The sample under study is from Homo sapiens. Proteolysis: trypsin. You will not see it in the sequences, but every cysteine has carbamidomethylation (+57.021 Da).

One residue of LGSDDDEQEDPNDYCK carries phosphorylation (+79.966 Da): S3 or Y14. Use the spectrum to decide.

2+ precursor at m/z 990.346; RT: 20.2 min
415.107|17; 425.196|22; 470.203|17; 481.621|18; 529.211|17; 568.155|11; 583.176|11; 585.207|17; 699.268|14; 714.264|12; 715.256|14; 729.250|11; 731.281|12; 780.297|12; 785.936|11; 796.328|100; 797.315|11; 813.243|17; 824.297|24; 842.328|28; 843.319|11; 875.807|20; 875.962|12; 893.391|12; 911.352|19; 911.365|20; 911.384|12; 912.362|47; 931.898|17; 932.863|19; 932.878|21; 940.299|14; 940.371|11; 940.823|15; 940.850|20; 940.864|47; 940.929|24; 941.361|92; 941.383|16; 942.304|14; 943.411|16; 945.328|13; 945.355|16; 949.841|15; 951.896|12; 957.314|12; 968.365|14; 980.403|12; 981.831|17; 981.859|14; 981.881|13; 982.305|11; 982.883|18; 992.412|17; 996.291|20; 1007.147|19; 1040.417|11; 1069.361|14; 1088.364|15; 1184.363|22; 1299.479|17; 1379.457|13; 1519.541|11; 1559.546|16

Placement on S3 fits y6 at 796.328, y7 at 911.352 and b10 at 1184.363; placement on Y14 does not. S3 is the modified position, so the peptide reads LGS[Phospho]DDDEQEDPNDYCK.

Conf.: 99%
Assignments: 470.203 y3; 568.155 b5; 585.207 b6-H3PO4; 699.268 y5; 714.264 b7-H3PO4; 796.328 y6; 842.328 b8-H3PO4; 911.352 y7; 940.299 b8; 941.361 precursor-H3PO4++; 981.831 precursor-NH3++; 1040.417 y8; 1184.363 b10